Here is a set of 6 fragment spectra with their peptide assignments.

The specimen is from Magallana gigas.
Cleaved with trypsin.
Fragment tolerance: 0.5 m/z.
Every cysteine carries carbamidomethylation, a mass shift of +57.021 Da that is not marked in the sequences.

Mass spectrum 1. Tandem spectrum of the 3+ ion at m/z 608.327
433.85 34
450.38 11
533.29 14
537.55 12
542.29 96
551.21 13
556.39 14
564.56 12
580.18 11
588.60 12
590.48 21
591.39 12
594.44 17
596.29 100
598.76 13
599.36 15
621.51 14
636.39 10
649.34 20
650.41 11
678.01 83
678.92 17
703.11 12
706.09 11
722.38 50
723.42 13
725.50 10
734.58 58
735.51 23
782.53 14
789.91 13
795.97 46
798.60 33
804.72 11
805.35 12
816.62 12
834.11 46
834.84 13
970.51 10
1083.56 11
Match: TLTEEEIATILYDALK, probability 90%
Formula: C82H135N17O29
Theoretical neutral mass: 1821.9612 Da
Intensity explained: 23%
Measured neutral mass: 1821.959 Da
Residues the ladder does not order: T1-L2, T3-I10, L11-A14, L15-K16
Marked peaks: 542.29 [b10-H2O^2], 551.21 [b10^2], 722.38 [y6], 723.42 [y6 iso1], 782.53 [b14^2], 805.35 [y14^2], 970.51 [b9-H2O], 1083.56 [b10-H2O]

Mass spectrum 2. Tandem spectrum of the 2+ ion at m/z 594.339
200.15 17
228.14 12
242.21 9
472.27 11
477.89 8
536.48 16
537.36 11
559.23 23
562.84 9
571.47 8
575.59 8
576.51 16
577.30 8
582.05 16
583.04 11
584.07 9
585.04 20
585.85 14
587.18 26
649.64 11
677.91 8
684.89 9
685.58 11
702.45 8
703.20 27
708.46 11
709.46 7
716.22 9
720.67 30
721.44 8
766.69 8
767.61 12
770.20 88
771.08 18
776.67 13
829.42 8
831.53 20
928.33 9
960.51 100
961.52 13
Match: NIEEMVLVLK, probability 99%
Formula: C53H94N12O16S
Theoretical neutral mass: 1186.6631 Da
Intensity explained: 33%
Measured neutral mass: 1186.663 Da
Residues the ladder does not order: N1-I2, L9-K10
Marked peaks: 200.15 [a2], 228.14 [b2], 242.21 [y2-H2O], 472.27 [y4], 571.47 [y5], 702.45 [y6], 716.22 [b6], 829.42 [b7], 831.53 [y7], 928.33 [b8], 960.51 [y8], 961.52 [y8 iso1]

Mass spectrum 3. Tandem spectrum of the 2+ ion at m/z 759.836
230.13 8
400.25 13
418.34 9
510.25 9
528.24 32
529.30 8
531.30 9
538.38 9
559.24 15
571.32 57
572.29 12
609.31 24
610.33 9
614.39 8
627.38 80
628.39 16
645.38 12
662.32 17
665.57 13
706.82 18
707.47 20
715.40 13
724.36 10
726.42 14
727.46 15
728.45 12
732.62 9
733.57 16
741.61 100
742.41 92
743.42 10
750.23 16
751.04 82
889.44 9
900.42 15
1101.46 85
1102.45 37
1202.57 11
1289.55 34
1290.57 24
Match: TQSTPDNLDEQDR, probability 99%
Formula: C59H95N19O28
Theoretical neutral mass: 1517.6594 Da
Intensity explained: 36%
Measured neutral mass: 1517.657 Da
Residues the ladder does not order: T1-Q2, P5-D6, N7-L8, D9-R13
Marked peaks: 230.13 [b2], 400.25 [b4-H2O or y3-H2O], 418.34 [y3 or b4], 645.38 [y11^2 or y5-NH3], 662.32 [y5], 726.42 [b7-H2O], 751.04 [p-H2O^2], 889.44 [y7], 1101.46 [y9], 1102.45 [y9 iso1], 1202.57 [y10], 1289.55 [y11], 1290.57 [y11 iso1]

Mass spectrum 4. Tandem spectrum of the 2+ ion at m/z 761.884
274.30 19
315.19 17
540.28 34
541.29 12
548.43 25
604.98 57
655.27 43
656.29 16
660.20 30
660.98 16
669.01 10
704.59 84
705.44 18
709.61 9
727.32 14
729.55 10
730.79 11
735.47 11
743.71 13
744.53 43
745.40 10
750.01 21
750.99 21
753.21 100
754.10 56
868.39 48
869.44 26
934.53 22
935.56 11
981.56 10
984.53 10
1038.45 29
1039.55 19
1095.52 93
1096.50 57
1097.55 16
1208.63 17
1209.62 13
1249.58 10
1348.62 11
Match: DAQIGGLNVDHEVR, probability 99%
Formula: C63H103N21O23
Theoretical neutral mass: 1521.7536 Da
Intensity explained: 67%
Measured neutral mass: 1521.753 Da
Residues the ladder does not order: N8-D10, H11-E12
Marked peaks: 274.30 [y2], 315.19 [b3], 540.28 [y4], 541.29 [y4 iso1], 548.43 [y10^2], 604.98 [y11^2], 655.27 [y5 or b7], 669.01 [y12^2], 704.59 [y13^2], 753.21 [p-H2O^2], 868.39 [y7], 869.44 [y7 iso1], 981.56 [y8], 1038.45 [y9], 1039.55 [y9 iso1], 1095.52 [y10], 1096.50 [y10 iso1], 1208.63 [y11], 1209.62 [y11 iso1], 1249.58 [b12], 1348.62 [b13]

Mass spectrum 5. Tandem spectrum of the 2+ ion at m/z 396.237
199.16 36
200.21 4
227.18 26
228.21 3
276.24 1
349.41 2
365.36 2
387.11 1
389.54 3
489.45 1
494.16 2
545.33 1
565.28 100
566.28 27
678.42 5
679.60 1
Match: LIAEAFK, probability 98%
Formula: C38H62N8O10
Theoretical neutral mass: 790.4589 Da
Intensity explained: 92%
Measured neutral mass: 790.459 Da
Residues the ladder does not order: A5-K7
Marked peaks: 199.16 [a2], 227.18 [b2], 365.36 [y3], 494.16 [y4], 565.28 [y5], 566.28 [y5 iso1], 678.42 [y6], 679.60 [y6 iso1]

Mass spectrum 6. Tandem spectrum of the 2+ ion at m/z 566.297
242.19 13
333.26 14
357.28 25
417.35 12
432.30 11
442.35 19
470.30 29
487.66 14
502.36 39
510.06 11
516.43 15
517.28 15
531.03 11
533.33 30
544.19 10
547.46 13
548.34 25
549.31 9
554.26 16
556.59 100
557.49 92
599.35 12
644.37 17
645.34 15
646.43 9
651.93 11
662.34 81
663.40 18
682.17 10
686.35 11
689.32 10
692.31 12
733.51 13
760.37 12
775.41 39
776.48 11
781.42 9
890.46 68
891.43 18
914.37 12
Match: AGIDIETVDAK, probability 99%
Formula: C48H82N12O19
Theoretical neutral mass: 1130.5819 Da
Intensity explained: 50%
Measured neutral mass: 1130.579 Da
Residues the ladder does not order: A10-K11
Marked peaks: 242.19 [b3], 333.26 [y3], 357.28 [b4], 432.30 [y4], 470.30 [b5], 502.36 [y9^2], 531.03 [y10^2], 533.33 [y5], 599.35 [b6], 644.37 [y6-H2O], 662.34 [y6], 663.40 [y6 iso1], 775.41 [y7], 776.48 [y7 iso1], 781.42 [b8-H2O], 890.46 [y8], 891.43 [y8 iso1], 914.37 [b9]